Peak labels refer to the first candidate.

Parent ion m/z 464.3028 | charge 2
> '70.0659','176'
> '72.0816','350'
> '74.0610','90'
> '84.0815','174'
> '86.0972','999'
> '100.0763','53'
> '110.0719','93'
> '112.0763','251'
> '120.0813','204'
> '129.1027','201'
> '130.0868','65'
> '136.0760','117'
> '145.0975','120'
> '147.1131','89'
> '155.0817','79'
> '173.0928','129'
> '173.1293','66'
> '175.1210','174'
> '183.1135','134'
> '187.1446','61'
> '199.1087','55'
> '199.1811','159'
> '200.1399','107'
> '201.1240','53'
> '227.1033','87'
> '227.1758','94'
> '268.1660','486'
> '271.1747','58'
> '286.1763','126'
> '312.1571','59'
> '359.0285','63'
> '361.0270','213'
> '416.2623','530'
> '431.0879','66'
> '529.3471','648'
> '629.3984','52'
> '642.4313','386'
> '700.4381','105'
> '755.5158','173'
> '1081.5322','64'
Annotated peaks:
m/z 74.0610: immonium T
m/z 86.0972: immonium L/I
m/z 145.0975: a2
m/z 155.0817: b2-H2O
m/z 173.0928: b2
m/z 175.1210: y1
m/z 199.1811: int. LL-CO
m/z 227.1758: int. LL
m/z 268.1660: b3-H2O
m/z 271.1747: y2-NH3
m/z 286.1763: b3
m/z 416.2623: y4
m/z 529.3471: y5
m/z 642.4313: y6
m/z 755.5158: y7
Match: ATLLIGAIR, probability 0.99
PTMs: none; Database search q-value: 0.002; Source protein: Pyruvate carboxylase (SMACR_05967, A0A8S8ZUM7); Organism: Sordaria macrospora; Cleavage: one end was not made by the enzyme; Order taken from the database: A1-T2, G6-I8

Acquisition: The sample was prepared from Sordaria macrospora. The proteins underwent trypsin digestion. The data come from Q Exactive HF. Fragment m/z values are singly charged equivalents where a charge could be assigned, and as recorded otherwise.